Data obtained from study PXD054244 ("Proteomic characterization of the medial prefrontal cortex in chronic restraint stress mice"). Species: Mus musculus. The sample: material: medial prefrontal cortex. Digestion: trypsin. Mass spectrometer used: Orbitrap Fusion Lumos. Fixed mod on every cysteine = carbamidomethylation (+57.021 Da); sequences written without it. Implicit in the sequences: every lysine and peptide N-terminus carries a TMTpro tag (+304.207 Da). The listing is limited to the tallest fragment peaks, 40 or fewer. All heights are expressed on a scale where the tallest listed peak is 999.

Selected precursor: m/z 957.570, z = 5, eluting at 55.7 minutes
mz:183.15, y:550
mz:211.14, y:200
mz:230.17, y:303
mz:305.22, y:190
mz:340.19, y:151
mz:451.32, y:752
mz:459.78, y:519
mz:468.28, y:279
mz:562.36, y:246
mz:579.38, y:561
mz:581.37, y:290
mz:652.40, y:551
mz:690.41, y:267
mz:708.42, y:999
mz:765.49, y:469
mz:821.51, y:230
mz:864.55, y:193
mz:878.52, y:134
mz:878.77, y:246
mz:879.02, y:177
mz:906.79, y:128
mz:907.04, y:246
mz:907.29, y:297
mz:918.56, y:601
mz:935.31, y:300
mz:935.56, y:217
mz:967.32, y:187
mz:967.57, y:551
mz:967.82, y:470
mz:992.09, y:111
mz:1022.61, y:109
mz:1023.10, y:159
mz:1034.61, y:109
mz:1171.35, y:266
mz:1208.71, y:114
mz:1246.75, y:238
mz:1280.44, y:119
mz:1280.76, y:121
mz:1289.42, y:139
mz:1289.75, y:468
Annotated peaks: 451.32 y1, 579.38 y2, 708.42 y3, 821.51 y4, 918.56 y5, 459.78 y5^2, 468.28 b1, 581.37 b2, 652.40 b3, 765.49 b4, 864.55 b5, 1022.61 b13^2, 1208.71 b24^3, 1289.42 b26^3, 562.36 y2-17, 690.41 y3-18, 183.15 PI-28 internal, 211.14 PI internal, 340.19 LEP internal, 305.22 intact tag, 1023.10 b13^2 13C, 1289.75 b26^3 13C
Peptide candidates:
1. YIAIVSTTVETKEPEKEIRPALELLEPIEQK	fairly high
Modified residues: only the fixed ones
Share of listed intensity explained: 66%
Backbone bonds with an ion: 12 of 30
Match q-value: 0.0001
Source protein: Rab GDP dissociation inhibitor beta (Gdi2, Q61598)
Location: 349-379
Protein's organism: Mus musculus
Measured neutral mass: 4782.814 Da